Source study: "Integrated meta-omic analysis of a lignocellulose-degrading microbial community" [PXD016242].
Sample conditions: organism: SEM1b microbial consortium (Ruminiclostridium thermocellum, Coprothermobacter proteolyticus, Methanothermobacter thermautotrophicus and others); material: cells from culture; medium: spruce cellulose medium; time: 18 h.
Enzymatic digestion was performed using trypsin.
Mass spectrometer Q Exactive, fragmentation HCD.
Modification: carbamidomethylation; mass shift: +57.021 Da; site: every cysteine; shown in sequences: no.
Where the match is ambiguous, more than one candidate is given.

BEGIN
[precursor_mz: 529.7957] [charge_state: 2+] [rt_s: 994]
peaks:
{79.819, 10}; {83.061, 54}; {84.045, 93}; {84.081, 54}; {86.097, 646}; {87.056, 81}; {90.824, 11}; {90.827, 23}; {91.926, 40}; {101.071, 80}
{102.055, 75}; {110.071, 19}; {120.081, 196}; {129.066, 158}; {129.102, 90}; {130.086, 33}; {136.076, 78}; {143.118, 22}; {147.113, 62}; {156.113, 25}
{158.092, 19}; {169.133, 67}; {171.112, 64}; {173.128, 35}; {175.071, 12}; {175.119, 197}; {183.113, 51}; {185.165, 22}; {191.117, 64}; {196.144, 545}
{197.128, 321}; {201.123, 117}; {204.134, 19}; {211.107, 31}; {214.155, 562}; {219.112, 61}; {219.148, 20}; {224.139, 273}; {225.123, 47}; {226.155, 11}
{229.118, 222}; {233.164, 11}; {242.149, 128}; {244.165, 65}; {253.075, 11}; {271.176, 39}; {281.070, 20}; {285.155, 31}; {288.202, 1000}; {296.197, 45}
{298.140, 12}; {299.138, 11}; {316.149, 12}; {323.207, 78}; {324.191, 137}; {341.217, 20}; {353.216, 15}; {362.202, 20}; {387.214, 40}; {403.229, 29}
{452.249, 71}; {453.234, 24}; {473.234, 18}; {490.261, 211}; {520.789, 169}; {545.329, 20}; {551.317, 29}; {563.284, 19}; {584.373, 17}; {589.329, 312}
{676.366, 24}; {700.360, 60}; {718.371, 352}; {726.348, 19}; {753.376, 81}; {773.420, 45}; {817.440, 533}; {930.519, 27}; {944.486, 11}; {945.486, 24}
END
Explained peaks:
m/z 175.12: y1 +R
m/z 288.20: y2 +L
m/z 403.23: y3 +D
m/z 490.26: y4 +S
m/z 589.33: y5 +V
m/z 718.37: y6 +E
m/z 817.44: y7 +V
m/z 930.52: y8 +I
m/z 242.15: b2 +QI
m/z 341.22: b3 +V
m/z 158.09: y1-NH3
m/z 271.18: y2-NH3
m/z 473.23: y4-NH3
m/z 700.36: y6-H2O
m/z 224.14: b2-H2O
m/z 225.12: b2-NH3
m/z 323.21: b3-H2O
m/z 324.19: b3-NH3
m/z 452.25: b4-H2O
m/z 453.23: b4-NH3
m/z 551.32: b5-H2O
m/z 753.38: b7-H2O
m/z 101.07: a1
m/z 214.16: a2
m/z 520.79: precursor-H2O²⁺
m/z 201.12: internal-VE-CO
m/z 211.11: internal-VE-H2O
m/z 229.12: internal-VE
m/z 298.14: internal-EVS-H2O
m/z 316.15: internal-EVS
m/z 84.05: immonium E-H2O
m/z 86.10: immonium L/I
m/z 102.06: immonium E
Match: QIVEVSDLR
Posterior probability: 0.99
Runners-up: none
PTMs: none; Elemental formula: C45H79N13O16; Calculated monoisotopic mass: 1057.5768 Da; Explained intensity: 68%; Source protein: Bifunctional protein GlmU (glmU, B5Y8K8)